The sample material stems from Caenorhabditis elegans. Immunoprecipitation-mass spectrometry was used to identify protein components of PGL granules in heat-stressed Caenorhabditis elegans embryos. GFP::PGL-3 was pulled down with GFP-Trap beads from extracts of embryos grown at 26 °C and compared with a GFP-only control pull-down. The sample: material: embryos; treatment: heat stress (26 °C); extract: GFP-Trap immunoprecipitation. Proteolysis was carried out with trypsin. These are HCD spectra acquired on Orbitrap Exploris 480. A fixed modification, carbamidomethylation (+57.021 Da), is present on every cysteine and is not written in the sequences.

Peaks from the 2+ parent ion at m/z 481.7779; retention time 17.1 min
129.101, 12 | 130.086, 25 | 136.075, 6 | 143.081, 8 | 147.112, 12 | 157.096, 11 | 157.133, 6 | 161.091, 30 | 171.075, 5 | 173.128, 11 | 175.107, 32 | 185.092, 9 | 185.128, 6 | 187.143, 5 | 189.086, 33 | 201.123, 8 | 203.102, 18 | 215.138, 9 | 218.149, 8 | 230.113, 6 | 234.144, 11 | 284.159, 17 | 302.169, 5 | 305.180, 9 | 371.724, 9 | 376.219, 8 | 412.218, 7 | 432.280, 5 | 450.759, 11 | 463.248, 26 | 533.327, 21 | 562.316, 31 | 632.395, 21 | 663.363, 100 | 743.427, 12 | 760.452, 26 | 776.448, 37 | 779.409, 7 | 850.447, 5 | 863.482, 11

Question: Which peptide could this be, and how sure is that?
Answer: TTQVTTLAK
Reliability: almost certain
Alternative assignments: none in contention

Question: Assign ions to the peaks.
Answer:
y1-H2O 129.10
y1-NH3 130.09
y1 147.11
a2 175.11
b2-H2O 185.09
y2-NH3 201.12
b2 203.10
y2 218.15
int. VTT-H2O 284.16
int. VTT 302.17
y7-H2O 2+ 371.72
b4-H2O 412.22
y4 432.28
y5 533.33
y6 632.40
y7-NH3 743.43
y7 760.45